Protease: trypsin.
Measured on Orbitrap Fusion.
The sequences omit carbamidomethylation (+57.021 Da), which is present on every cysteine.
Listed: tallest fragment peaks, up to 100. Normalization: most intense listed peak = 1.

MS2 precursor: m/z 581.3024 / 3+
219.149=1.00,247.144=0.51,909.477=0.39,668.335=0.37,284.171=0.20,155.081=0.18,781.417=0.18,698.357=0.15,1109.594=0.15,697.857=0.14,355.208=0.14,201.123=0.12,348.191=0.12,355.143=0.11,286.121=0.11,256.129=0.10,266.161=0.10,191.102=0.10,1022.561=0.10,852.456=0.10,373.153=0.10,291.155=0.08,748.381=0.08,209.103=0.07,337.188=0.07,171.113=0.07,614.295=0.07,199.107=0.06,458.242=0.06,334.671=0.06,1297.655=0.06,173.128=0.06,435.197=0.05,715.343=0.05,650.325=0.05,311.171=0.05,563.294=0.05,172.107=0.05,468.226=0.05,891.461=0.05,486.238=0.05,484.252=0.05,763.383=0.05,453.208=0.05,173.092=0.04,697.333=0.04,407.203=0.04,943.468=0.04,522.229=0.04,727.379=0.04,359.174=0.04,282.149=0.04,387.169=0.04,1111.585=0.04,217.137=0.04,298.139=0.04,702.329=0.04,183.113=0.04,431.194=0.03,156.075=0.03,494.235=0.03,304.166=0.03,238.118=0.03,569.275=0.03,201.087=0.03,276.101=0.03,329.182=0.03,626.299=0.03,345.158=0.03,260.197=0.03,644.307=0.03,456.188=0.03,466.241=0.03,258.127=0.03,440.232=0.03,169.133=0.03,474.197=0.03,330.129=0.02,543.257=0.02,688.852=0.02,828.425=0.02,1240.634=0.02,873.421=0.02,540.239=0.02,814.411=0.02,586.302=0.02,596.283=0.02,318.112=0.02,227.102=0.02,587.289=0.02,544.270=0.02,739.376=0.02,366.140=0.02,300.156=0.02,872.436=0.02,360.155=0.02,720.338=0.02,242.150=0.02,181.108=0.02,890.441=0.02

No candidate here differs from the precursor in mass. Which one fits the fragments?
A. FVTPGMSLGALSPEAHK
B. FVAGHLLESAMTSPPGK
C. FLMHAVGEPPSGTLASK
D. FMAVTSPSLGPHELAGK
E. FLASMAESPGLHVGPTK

A; FVTPGMSLGALSPEAHK. Count the b and y ions that match: 19 for A, 2 for B, 0 for C, 0 for D and 0 for E.

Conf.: 99%
Assigned peaks: 219.149 = a2; 247.144 = b2; 909.477 = y9; 668.335 = y6; 284.171 = y2; 155.081 = int PG; 781.417 = y7; 698.357 = y14++ isotope; 1109.594 = y11; 697.857 = y14++; 355.208 = y3; 201.123 = int VT; 348.191 = b3; 286.121 = int PGM; 256.129 = int TPG; 266.161 = y2-H2O; 1022.561 = y10; 852.456 = y8; 373.153 = int PGMS; 291.155 = y5++; 748.381 = y15++; 209.103 = int AH; 171.113 = int LG; 199.107 = int TP; 334.671 = y6++; 1297.655 = y13; 173.128 = int VT-CO; 435.197 = int PEAH; 650.325 = y6-H2O; 563.294 = y5-H2O; 891.461 = y9-H2O; 486.238 = int PGMSL; 484.252 = y4; 173.092 = int EA-CO; 943.468 = b10-H2O; 282.149 = y5-H2O++; 387.169 = int TPGM; 298.139 = int PEA; 702.329 = b7-H2O; 183.113 = int VT-H2O; 238.118 = int TPG-H2O; 201.087 = int EA; 276.101 = int GMS; 329.182 = int SLGA; 466.241 = y4-H2O; 543.257 = int PGMSLG; 688.852 = y14-H2O++; 1240.634 = y12; 227.102 = int PE; 739.376 = y15-H2O++; 872.436 = b9-H2O; 720.338 = b7; 242.150 = int LGA; 181.108 = int AH-CO; 890.441 = b9